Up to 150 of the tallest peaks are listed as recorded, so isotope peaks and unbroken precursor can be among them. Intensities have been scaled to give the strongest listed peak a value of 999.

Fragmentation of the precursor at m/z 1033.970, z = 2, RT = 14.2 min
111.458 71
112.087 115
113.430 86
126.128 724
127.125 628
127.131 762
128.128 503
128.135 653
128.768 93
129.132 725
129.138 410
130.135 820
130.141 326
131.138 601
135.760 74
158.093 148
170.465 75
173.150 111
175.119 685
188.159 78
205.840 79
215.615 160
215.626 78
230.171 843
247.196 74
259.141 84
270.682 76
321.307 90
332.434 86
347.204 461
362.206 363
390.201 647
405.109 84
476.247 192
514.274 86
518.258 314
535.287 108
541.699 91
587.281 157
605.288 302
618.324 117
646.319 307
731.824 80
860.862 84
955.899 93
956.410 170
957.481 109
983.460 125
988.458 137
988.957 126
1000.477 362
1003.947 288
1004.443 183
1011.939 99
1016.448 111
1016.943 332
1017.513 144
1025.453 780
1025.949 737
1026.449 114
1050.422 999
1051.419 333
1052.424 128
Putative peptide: (+229.16)-C(+57.02)QQC(+57.02)EDQQREEATR, 0.99
PTMs: a TMT 6/10/11-plex tag on the N-terminus, carbamidomethylation on C1 and carbamidomethylation on C4; Bonds covered: 8 of 13; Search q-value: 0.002; Observed mass: 2065.925 Da; Stretches of unproven order: C4-D6, Q7-R9, A12-T13
Ion assignments:
112.087 R-NH3 immonium
126.128 tag reporter
127.125 tag reporter
127.131 tag reporter
128.128 tag reporter
128.135 tag reporter
129.132 tag reporter
129.138 tag reporter
130.135 tag reporter
130.141 tag reporter
131.138 tag reporter
158.093 y1-NH3+
175.119 y1+
230.171 tag ion
259.141 y2-NH3+
347.204 y3+
362.206 a1+
390.201 b1+
405.109 int C(+57.02)ED
476.247 y4+
518.258 b2+
587.281 y5-H2O+
605.288 y5+
618.324 a3+
646.319 b3+
731.824 b9++
860.862 b11++
1000.477 y8-NH3+
1017.513 y8+
1025.453 precursor-NH3++
1025.949 precursor-NH3++ isotope
1026.449 precursor-NH3++ 2nd isotope
1050.422 b6+
1051.419 b6+ isotope
1052.424 b6+ 2nd isotope

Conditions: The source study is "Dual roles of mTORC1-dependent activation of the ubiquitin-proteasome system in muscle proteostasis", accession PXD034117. The material is from Mus musculus. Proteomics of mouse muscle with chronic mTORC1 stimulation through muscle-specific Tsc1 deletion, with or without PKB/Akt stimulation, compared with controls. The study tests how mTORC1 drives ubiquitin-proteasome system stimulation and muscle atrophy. The peptides come from proteins digested with trypsin. Measurements were performed with Q Exactive HF as the instrument.